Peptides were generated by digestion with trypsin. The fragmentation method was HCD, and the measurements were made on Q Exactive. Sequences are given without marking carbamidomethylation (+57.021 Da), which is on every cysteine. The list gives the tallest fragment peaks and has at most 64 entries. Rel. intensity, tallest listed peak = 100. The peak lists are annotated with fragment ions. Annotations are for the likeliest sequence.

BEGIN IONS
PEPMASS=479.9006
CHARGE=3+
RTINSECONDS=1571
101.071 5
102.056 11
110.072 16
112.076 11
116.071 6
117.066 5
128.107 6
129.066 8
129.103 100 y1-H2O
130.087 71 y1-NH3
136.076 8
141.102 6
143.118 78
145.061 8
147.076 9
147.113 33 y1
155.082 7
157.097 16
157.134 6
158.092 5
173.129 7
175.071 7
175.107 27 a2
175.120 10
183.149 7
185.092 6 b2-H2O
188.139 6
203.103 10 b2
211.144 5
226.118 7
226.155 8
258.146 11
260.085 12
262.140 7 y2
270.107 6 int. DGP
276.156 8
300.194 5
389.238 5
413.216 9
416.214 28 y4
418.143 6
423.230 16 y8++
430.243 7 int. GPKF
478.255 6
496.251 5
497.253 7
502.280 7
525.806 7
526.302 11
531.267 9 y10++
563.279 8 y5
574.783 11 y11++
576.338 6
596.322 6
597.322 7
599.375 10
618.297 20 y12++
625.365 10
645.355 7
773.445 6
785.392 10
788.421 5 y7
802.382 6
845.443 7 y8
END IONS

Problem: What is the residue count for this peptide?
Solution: Length: 14 residues.

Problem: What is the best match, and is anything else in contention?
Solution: TTSSTDGPKFPGDK (confident, 99%)

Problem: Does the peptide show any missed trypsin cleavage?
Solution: 1: after K9.

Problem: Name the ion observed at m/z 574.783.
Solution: That peak, m/z 574.783, is y11++: the last 11 residues (STDGPKFPGDK), charge 2+.

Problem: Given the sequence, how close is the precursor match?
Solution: The calculated m/z comes out at 479.9001, for an error of +1.1 ppm.